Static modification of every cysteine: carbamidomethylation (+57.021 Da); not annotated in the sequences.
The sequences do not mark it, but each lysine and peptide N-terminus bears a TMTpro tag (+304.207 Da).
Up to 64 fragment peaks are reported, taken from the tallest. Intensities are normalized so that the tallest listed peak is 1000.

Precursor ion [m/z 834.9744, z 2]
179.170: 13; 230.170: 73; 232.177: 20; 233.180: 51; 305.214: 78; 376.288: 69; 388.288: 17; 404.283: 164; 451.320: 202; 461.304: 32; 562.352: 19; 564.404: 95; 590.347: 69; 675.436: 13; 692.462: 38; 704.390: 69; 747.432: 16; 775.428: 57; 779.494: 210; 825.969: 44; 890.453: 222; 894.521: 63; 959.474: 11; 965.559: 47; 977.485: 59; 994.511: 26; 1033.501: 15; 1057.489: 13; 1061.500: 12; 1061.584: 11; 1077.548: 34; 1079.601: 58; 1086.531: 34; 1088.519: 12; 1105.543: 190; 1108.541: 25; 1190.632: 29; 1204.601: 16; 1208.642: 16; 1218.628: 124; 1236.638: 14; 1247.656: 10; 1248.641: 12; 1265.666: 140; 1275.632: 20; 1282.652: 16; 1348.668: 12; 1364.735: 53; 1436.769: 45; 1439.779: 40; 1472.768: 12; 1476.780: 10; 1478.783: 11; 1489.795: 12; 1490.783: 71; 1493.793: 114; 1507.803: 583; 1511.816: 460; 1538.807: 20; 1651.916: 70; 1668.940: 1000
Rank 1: VGENADSQIK
Confidence: 99%
Mods: only the fixed ones | Elemental formula: C59[13C]14H123N15[15N]4O24 | Calculated mass: 1667.9339 Da | Mass error: +0.2 ppm | Cleavages seen: 9 of 9 | Protein match: Histone H1.0 (H1-0, P43278) | Precursor neutral mass: 1667.934 Da | Order not shown by the fragments: none
Ions assigned: whole tag 305.214; a1 376.288; b1 404.283; y1 451.320; b2 461.304; a3 562.352; y2 564.404; b3 590.347; y3-NH3 675.436; y3 692.462; b4 704.390; a5 747.432; b5 775.428; y4 779.494; p-H2O++ 825.969; b6 890.453; y5 894.521; b7-H2O 959.474; y6 965.559; b7 977.485; y7-H2O 1061.584; a8 1077.548; y7 1079.601; b8-NH3 1088.519; b8 1105.543; y8-H2O 1190.632; y8 1208.642; b9 1218.628; y9-H2O 1247.656; y9-NH3 1248.641; y9 1265.666; p 1668.940

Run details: Source species: Rattus norvegicus. The sample: material: hippocampus; time: aged (70 weeks old at start); tmt mix: ethanol gavage and water gavage rats; fraction: 21. The enzyme used for digestion was trypsin. Instrument of acquisition: Q Exactive HF.